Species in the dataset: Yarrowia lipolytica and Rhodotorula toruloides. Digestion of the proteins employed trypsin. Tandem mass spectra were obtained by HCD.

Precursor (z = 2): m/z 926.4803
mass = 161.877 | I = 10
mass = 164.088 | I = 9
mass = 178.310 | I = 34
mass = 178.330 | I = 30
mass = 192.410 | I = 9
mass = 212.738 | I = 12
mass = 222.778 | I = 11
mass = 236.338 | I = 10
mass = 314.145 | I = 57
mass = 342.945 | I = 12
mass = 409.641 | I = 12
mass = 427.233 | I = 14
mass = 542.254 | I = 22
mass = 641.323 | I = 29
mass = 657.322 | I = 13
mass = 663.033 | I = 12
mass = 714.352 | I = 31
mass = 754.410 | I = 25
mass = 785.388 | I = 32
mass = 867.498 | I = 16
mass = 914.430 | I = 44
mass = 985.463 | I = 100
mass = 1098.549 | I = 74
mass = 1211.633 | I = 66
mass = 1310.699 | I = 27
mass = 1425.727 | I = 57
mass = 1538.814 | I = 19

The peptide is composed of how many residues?
19 amino acid residues.

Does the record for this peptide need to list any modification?
No modifications to list.

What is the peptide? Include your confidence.
NAQIDVLLAEAGGHASSAK (0.99)

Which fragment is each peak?
714.352 y8
785.388 y9
914.430 y10
985.463 y11
1098.549 y12
1211.633 y13
1310.699 y14
1425.727 y15
1538.814 y16
314.145 b3
427.233 b4
542.254 b5
641.323 b6
754.410 b7
867.498 b8

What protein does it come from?
GDP-fucose protein O-fucosyltransferase family protein (AAT19DRAFT_11312, A0A2S9ZXW1, Rhodotorula toruloides), residues 524 to 542 (other genes whose proteins hold it: 1).

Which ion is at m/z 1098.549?
The ion y12 gives the peak at m/z 1098.549; it corresponds to the last 12 residues (LAEAGGHASSAK), charge 1+.